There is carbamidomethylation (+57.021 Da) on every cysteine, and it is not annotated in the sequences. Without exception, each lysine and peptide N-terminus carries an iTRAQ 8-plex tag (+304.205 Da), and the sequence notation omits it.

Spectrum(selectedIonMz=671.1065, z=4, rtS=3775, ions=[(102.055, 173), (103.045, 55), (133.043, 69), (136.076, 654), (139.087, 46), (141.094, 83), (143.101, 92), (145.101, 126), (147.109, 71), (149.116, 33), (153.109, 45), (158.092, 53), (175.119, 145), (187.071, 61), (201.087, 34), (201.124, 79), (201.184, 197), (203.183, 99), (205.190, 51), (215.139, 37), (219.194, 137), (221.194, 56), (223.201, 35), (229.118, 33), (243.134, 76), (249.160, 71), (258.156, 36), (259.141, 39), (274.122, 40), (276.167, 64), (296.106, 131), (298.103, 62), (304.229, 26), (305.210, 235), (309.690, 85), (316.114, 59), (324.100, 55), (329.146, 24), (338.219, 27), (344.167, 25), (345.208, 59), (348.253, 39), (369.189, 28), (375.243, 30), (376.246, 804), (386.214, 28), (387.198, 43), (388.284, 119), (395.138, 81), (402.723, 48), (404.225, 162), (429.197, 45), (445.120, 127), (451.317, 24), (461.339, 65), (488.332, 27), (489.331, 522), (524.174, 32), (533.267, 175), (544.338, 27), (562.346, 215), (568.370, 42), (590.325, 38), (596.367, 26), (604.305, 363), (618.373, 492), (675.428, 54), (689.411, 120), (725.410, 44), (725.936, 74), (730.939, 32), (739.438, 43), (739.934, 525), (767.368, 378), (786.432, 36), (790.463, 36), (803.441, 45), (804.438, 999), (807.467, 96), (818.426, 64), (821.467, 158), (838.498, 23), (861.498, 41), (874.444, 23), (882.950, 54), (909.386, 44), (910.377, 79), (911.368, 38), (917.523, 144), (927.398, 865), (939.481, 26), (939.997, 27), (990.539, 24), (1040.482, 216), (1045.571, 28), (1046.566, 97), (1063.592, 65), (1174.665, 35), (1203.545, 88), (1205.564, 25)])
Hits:
#1 AIEADIEKYICYAEQTR [high]
Molecular formula: C104[13C]14H189N29[15N]2O37S | Mass error: -0.9 ppm | Intensity explained: 80% | Bonds covered: 16 of 16 | Source protein: 5'-nucleotidase domain containing 3 (Nt5dc3, D3ZAI6) | Precursor neutral mass: 2680.397 Da | Order not fixed by the main ion series: none
Marked peaks: 175.119 is y1+, 276.167 is y2+, 404.225 is y3+, 533.267 is y4+, 604.305 is y5+, 767.368 is y6+, 927.398 is y7+, 1040.482 is y8+, 1203.545 is y9+, 818.426 is y10++, 882.950 is y11++, 939.481 is y12++, 376.246 is b1+, 489.331 is b2+, 618.373 is b3+, 689.411 is b4+, 804.438 is b5+, 917.523 is b6+, 1046.566 is b7+, 739.934 is b8++, 821.467 is b9++, 158.092 is y1-NH3+, 258.156 is y2-H2O+, 259.141 is y2-NH3+, 386.214 is y3-H2O+, 387.198 is y3-NH3+, 909.386 is y7-H2O+, 910.377 is y7-NH3+, 786.432 is b5-H2O+, 730.939 is b8-H2O++, 348.253 is a1+, 461.339 is a2+, 187.071 is AD internal, 201.087 is EA internal, 201.124 is DI-CO internal, 215.139 is IE-CO internal, 229.118 is DI internal, 243.134 is IE internal, 274.122 is IC internal, 296.106 is CY-CO internal, 298.103 is EAD-H2O internal, 316.114 is EAD internal, 324.100 is CY internal, 329.146 is AEQ internal, 395.138 is CYA internal, 429.197 is IEAD internal, 524.174 is CYAE internal, 544.338 is EK-H2O internal, 562.346 is EK internal, 568.370 is KY-CO internal, 596.367 is KY internal, 675.428 is IEK internal, 725.410 is EKY internal, 790.463 is DIEK internal, 838.498 is IEKY internal, 102.055 is imm E, 133.043 is imm C(cam), 136.076 is imm Y, 305.210 is cleaved tag, 911.368 is y7-NH3+ isotope, 939.997 is y12++ isotope

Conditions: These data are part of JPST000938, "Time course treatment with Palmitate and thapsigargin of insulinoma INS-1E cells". Sample species: Rattus rattus. Conditions of this sample: material: INS-1E insulinoma cells; strain: INS-1E. Enzymatic digestion was performed using trypsin. The mass spectrometer used was LTQ Orbitrap Velos, with HCD as the fragmentation method.